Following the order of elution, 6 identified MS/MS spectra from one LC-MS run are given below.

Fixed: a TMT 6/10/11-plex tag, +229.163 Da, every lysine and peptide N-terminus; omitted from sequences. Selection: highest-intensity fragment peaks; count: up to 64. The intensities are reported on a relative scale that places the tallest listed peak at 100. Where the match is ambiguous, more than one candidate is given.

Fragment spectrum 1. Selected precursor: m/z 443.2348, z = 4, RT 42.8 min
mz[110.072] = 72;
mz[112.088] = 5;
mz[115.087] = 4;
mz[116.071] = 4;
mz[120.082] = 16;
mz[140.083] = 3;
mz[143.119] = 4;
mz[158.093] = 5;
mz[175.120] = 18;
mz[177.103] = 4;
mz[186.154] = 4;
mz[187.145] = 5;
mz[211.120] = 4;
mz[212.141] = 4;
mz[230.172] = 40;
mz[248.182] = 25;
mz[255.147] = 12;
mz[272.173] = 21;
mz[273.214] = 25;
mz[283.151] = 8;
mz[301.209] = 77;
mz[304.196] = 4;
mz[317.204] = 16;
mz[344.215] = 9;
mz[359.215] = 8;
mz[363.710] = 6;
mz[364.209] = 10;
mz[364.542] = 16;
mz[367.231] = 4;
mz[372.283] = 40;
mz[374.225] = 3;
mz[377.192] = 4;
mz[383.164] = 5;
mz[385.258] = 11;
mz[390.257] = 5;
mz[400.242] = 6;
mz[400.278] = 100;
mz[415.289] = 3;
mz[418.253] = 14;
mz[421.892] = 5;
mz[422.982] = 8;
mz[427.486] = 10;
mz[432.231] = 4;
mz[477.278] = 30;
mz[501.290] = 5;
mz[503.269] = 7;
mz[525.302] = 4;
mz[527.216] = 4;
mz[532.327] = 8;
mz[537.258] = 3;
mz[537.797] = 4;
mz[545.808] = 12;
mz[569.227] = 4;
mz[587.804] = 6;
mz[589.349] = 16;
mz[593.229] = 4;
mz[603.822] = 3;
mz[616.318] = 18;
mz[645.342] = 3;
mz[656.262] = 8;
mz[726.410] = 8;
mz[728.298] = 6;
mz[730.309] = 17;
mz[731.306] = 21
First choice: STM[Oxidation]DHARHGFLPR
Probability: 0.99
Modifications: oxidation on M3 | Bonds covered: 10 of 12 | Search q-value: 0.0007 | Source protein: Myelin basic protein (MBP, P02686) | Species: Homo sapiens
Annotated peaks:
* 110.072 = imm H
* 112.088 = imm R-NH3
* 120.082 = imm F
* 158.093 = y1-NH3
* 175.120 = y1
* 230.172 = tag ion
* 255.147 = y2-NH3
* 272.173 = y2
* 317.204 = b1
* 363.710 = y6^2
* 364.209 = y9^3
* 385.258 = y3
* 390.257 = a2
* 400.242 = b2-H2O
* 418.253 = b2
* 477.278 = y8^2
* 501.290 = b3-CH4SO
* 532.327 = y4
* 545.808 = y9^2
* 589.349 = y5
* 616.318 = b4-CH4SO
* 726.410 = y6

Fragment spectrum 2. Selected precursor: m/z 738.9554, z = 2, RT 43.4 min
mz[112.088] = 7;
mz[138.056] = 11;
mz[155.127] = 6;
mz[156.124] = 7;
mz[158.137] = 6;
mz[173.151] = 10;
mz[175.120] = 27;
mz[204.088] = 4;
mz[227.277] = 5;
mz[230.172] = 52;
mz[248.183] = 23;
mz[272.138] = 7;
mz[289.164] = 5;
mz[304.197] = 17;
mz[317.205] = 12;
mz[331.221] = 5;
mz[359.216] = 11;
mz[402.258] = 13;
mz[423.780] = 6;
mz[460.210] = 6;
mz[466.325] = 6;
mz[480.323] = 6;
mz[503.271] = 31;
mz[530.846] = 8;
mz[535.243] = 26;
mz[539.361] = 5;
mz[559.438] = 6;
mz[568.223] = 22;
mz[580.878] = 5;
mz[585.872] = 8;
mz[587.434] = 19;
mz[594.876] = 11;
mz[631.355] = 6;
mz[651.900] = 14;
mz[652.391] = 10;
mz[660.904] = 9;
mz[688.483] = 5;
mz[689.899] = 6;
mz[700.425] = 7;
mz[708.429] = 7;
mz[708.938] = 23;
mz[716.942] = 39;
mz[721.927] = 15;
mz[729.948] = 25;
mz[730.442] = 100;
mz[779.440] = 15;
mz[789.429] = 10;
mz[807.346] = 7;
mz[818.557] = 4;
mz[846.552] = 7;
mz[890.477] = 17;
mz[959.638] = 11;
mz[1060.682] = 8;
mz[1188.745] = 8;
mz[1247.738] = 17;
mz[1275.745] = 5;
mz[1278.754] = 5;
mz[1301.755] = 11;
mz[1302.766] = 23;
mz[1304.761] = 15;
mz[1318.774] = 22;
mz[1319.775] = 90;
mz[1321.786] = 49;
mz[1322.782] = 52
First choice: KTGTLTQNR
Probability: 0.99
Modifications: only the fixed ones | Bonds covered: 7 of 8 | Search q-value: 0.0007
Annotated peaks:
* 112.088 = imm R-NH3
* 175.120 = y1
* 230.172 = tag ion
* 272.138 = y2-NH3
* 289.164 = y2
* 423.780 = b4^2
* 480.323 = b5^2
* 530.846 = b6^2
* 559.438 = a1
* 585.872 = b7-H2O^2
* 587.434 = b1
* 594.876 = b7^2
* 631.355 = y5
* 651.900 = b8^2
* 688.483 = b2
* 729.948 = parent-H2O^2
* 730.442 = parent-NH3^2
* 789.429 = y7
* 818.557 = a4
* 846.552 = b4
* 890.477 = y8
* 959.638 = b5
* 1060.682 = b6
* 1188.745 = b7

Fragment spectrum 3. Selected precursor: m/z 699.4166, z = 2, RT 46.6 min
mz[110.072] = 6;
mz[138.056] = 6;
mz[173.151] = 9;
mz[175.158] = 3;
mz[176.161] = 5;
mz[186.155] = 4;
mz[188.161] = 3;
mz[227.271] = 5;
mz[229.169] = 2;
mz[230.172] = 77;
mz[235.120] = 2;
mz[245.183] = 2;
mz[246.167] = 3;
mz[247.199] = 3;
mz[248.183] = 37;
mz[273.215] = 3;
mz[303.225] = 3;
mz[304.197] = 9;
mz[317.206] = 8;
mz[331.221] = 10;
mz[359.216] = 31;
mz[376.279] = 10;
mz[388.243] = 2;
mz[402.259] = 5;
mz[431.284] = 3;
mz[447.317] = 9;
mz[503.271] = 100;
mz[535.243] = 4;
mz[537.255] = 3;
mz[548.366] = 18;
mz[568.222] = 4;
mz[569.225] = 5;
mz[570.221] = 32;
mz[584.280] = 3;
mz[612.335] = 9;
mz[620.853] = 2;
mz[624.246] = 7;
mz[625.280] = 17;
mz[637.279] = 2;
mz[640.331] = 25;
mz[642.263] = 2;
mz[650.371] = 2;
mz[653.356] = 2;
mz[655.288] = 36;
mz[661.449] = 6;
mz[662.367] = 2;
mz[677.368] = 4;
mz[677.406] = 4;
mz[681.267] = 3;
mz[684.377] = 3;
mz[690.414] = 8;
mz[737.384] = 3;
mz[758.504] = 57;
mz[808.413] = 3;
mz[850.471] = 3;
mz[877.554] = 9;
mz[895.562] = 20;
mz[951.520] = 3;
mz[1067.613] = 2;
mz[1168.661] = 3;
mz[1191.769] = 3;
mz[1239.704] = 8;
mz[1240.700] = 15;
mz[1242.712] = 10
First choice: TGDHPITAK
Probability: 0.99
Modifications: only the fixed ones | Bonds covered: 8 of 8 | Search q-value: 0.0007
Annotated peaks:
* 110.072 = imm H
* 230.172 = tag ion
* 235.120 = int HP
* 303.225 = a1
* 331.221 = b1
* 376.279 = y1
* 388.243 = b2
* 447.317 = y2
* 503.271 = b3
* 548.366 = y3
* 612.335 = a4
* 640.331 = b4
* 661.449 = y4
* 690.414 = parent-H2O^2
* 737.384 = b5
* 758.504 = y5
* 850.471 = b6
* 877.554 = y6-H2O
* 895.562 = y6
* 951.520 = b7
* 1067.613 = y8

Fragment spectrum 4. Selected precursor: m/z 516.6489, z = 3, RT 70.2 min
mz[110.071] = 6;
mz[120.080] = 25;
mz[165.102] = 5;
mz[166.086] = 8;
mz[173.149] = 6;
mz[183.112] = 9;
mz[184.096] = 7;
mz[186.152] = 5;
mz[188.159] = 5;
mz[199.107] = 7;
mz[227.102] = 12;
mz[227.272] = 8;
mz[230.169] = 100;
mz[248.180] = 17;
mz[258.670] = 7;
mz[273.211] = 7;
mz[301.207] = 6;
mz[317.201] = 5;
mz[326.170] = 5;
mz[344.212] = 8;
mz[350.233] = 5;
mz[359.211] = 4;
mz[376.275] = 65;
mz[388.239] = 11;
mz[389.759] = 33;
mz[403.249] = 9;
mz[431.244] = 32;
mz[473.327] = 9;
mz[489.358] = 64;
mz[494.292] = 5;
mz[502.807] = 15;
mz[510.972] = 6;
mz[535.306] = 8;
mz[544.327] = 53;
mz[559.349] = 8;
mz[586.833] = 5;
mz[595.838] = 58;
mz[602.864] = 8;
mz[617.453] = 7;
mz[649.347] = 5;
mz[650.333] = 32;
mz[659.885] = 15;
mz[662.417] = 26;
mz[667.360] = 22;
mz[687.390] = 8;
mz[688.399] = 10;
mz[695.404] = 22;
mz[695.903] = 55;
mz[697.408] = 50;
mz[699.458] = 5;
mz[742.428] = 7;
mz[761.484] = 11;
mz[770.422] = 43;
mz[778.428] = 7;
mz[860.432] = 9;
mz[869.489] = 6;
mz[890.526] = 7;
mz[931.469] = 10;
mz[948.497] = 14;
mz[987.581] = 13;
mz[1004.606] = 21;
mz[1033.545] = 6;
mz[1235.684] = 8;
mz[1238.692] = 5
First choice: NSLPEVFRK
Probability: 0.99
Modifications: only the fixed ones | Bonds covered: 6 of 8 | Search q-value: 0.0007 | Source protein: Protein-L-histidine N-pros-methyltransferase (METTL9, Q9H1A3) | Species: Homo sapiens
Annotated peaks:
* 120.080 = imm F
* 230.169 = tag ion
* 326.170 = int PEV
* 344.212 = b1
* 376.275 = y1
* 389.759 = y4^2
* 403.249 = a2
* 431.244 = b2
* 494.292 = y6-NH3^2
* 502.807 = y6^2
* 510.972 = parent-NH3^3
* 544.327 = b3
* 559.349 = y7^2
* 586.833 = b8^2
* 602.864 = y8^2
* 662.417 = y3-NH3
* 742.428 = a5
* 761.484 = y4-NH3
* 770.422 = b5
* 869.489 = b6
* 890.526 = y5-NH3
* 987.581 = y6-NH3
* 1004.606 = y6

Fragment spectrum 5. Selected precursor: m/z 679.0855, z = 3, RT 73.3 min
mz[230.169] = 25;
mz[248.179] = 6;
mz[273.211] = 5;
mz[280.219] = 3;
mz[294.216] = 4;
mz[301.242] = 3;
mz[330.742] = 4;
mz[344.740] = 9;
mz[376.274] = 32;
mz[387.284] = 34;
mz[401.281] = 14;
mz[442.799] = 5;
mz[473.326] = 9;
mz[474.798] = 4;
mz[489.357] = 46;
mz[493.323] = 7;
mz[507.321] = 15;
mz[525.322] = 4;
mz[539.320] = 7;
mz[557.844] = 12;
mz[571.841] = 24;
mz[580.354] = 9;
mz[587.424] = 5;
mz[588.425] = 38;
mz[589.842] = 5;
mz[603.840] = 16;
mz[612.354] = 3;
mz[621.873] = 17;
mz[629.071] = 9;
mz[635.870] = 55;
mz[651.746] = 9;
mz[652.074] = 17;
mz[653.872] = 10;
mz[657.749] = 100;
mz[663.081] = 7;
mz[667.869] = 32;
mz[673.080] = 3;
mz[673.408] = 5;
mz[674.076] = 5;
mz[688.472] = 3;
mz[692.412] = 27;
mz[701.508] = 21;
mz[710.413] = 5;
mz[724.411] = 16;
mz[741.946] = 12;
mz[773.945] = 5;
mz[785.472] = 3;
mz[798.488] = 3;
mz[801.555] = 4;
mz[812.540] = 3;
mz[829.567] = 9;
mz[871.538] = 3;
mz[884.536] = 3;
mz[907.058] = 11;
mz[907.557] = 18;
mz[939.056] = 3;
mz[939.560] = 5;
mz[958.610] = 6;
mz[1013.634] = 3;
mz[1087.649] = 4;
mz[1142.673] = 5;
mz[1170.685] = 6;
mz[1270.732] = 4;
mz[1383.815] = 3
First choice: KTIM[Oxidation]EEQLVLK
Probability: 0.99
Modifications: oxidation on M4 | Bonds covered: 10 of 10 | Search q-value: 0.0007 | Source protein: Complex I assembly factor ACAD9, mitochondrial (ACAD9, Q9H845) | Species: Homo sapiens
Annotated peaks:
* 230.169 = tag ion
* 294.216 = b1^2
* 344.740 = b2^2
* 376.274 = y1
* 401.281 = b3^2
* 474.798 = b4^2
* 489.357 = y2
* 539.320 = b5^2
* 587.424 = b1
* 588.425 = y3
* 603.840 = b6^2
* 657.749 = parent-CH4SO^3
* 667.869 = b7^2
* 673.080 = parent-H2O^3
* 673.408 = parent-NH3^3
* 688.472 = b2
* 701.508 = y4
* 724.411 = b8^2
* 773.945 = b9^2
* 801.555 = b3
* 812.540 = y5-NH3
* 829.567 = y5
* 958.610 = y6
* 1013.634 = b5-CH4SO
* 1087.649 = y7
* 1142.673 = b6-CH4SO
* 1170.685 = y8-CH4SO
* 1270.732 = b7-CH4SO
* 1383.815 = b8-CH4SO

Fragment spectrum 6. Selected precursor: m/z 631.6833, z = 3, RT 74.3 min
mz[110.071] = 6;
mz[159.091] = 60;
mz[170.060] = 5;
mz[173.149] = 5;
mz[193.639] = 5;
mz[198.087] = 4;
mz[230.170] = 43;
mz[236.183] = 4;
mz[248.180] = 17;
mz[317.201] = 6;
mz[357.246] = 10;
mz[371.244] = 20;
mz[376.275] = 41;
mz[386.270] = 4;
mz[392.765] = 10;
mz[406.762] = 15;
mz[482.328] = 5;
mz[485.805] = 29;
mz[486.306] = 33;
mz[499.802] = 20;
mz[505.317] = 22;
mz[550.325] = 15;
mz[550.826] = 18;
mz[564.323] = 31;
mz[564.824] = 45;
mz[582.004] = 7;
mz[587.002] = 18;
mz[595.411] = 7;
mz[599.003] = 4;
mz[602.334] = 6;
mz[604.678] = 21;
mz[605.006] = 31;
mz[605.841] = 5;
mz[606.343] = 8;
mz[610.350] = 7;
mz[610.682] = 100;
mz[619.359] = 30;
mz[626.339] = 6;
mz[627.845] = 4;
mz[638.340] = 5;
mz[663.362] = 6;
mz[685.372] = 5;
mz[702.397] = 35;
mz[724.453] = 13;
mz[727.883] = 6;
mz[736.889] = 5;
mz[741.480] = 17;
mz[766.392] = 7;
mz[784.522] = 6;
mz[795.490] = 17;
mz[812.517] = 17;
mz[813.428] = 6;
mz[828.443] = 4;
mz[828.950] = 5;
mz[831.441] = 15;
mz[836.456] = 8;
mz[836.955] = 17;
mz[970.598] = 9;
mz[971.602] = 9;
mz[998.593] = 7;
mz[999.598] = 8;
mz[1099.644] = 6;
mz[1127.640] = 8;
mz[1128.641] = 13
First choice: RILEAWEM[Oxidation]NEK
Probability: 0.99
Modifications: oxidation on M8 | Bonds covered: 8 of 10 | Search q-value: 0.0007 | Source protein: Serine/threonine-protein phosphatase 6 regulatory subunit 3 (PPP6R3, Q5H9R7) | Species: Homo sapiens
Annotated peaks:
* 159.091 = imm W
* 193.639 = b1^2
* 230.170 = tag ion
* 371.244 = b4^2
* 376.275 = y1
* 386.270 = b1
* 406.762 = b5^2
* 482.328 = b2-NH3
* 499.802 = b6^2
* 505.317 = y2
* 564.323 = b7^2
* 595.411 = b3-NH3
* 602.334 = y3-NH3
* 610.350 = parent-CH4SO^3
* 619.359 = y3
* 702.397 = y4-CH4SO
* 724.453 = b4-NH3
* 741.480 = b4
* 766.392 = y4
* 784.522 = a5
* 795.490 = b5-NH3
* 812.517 = b5
* 831.441 = y5-CH4SO
* 970.598 = a6
* 971.602 = a6 isotope
* 998.593 = b6
* 999.598 = b6 isotope
* 1099.644 = a7
* 1127.640 = b7

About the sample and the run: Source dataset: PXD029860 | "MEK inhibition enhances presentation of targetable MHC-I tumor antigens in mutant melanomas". The biological source of the sample is Homo sapiens. MHC-I peptide immunoprecipitation from melanoma cell lines treated with MEK inhibitors (binimetinib or trametinib), multiplexed quantitative LC-MS/MS on Orbitrap Q Exactive HF-X or Orbitrap Exploris 480. Enzymatic digestion was performed using trypsin. Mass spectrometer Orbitrap Exploris 480, fragmentation HCD.